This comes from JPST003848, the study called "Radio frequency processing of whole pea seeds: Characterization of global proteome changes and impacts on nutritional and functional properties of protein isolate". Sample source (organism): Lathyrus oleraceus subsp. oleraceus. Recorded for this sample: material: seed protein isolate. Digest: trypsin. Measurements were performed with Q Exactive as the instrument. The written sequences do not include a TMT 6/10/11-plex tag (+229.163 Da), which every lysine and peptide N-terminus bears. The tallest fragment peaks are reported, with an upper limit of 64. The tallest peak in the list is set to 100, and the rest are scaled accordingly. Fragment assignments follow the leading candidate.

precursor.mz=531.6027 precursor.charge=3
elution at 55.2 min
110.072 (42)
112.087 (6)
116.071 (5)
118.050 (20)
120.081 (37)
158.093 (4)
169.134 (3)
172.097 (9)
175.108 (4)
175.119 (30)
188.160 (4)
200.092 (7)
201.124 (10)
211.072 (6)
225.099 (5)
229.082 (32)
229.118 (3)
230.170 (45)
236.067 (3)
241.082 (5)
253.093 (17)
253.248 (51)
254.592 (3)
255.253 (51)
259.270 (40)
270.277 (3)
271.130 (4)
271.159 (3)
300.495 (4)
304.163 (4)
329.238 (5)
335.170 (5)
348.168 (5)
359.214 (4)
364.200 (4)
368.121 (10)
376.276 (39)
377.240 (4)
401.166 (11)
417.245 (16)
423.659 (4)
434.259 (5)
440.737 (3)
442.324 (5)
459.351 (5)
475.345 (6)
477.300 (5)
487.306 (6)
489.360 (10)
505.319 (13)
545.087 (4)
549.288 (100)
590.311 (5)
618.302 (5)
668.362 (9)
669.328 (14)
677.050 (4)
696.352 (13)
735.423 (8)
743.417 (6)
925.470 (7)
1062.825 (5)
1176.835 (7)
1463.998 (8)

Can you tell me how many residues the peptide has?
The peptide has 11 residues.

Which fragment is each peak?
110.072: imm H, 112.087: imm R-NH3, 120.081: imm F, 158.093: y1-NH3, 175.119: y1, 230.170: cleaved tag, 304.163: y2, 335.170: y5++, 368.121: int DHD, 377.240: b1, 417.245: y3, 434.259: b2, 549.288: b3, 668.362: a4, 669.328: y5, 696.352: b4

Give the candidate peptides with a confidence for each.
FGDFIDHDIER (99%)